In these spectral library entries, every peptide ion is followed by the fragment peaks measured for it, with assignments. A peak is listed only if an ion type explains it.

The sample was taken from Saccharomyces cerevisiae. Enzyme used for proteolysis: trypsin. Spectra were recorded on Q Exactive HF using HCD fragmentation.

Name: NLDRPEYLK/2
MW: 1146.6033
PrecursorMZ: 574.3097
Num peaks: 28
129.103 683 y1-H2O+
129.113 43 imm R
130.087 517 y1-NH3+
136.076 428 imm Y
147.113 738 y1+
200.140 368 a2+
228.134 141 b2+
260.197 202 y2+
403.230 84 y6++
423.262 114 y3+
499.262 141 b4+
517.290 58 y8++
565.798 122 precursor-NH3++
631.351 48 y5-H2O+
649.361 101 y5+
697.363 119 a6+
708.338 101 b6-NH3+
725.358 883 b6+
788.426 42 y6-NH3+
805.456 118 y6+
860.427 259 a7+
871.395 107 b7-NH3+
888.422 999 b7+
903.455 84 y7-NH3+
920.486 355 y7+
973.510 673 a8+
1001.505 564 b8+
1033.561 52 y8+
Chance of being right: 0.99

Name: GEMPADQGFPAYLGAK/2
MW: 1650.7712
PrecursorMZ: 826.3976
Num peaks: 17
120.081 853 imm F
129.103 686 y1-H2O+
130.087 354 y1-NH3+
136.076 727 imm Y
147.113 572 y1+
187.071 323 b2+
201.124 474 y2-NH3+
275.171 242 y3+
388.256 189 y4+
551.322 191 y5+
667.842 774 y13++
719.412 999 y7+
866.485 193 y8+
923.500 591 y9+
1034.528 214 y10-NH3+
1166.588 316 y11+
1334.673 365 y13+
Chance of being right: 0.90

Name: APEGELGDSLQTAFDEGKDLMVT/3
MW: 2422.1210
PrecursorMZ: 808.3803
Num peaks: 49
120.066 618 y1+
120.081 387 imm F
141.102 99 a2+
169.097 146 b2+
186.124 83 int GK
187.071 61 int EG
201.124 242 y2-H2O+
203.122 114 int MV-CO
219.134 554 y2+
227.102 110 int PE
229.118 110 int DL
231.116 125 int MV
283.140 63 int QTA-H2O
284.122 93 int PEG
298.139 118 b3+
301.151 94 int QTA
355.161 94 b4+
360.159 117 int DLM
413.166 212 int PEGE
430.192 92 int DEGK
466.192 62 b5-H2O+
484.203 342 b5+
488.256 105 int KDLM
526.254 154 int PEGEL
569.293 152 a6+
597.289 356 b6+
654.309 116 b7+
769.337 390 b8+
838.357 279 b9-H2O+
856.367 462 b9+
876.419 111 y16-H2O++
941.455 100 a10+
951.438 228 b10-H2O+
969.455 432 b10+
971.938 142 b19-H2O++
980.943 999 b19++
1007.462 312 y9+
1026.478 113 y19-NH3++
1037.484 272 b20++
1079.509 89 b11-H2O+
1080.492 82 b11-NH3+
1097.512 311 b11+
1154.537 177 y10+
1180.550 213 b12-H2O+
1198.557 177 b12+
1251.584 110 b13-H2O+
1269.594 194 b13+
1416.673 110 b14+
1660.734 89 b16+
Chance of being right: 0.95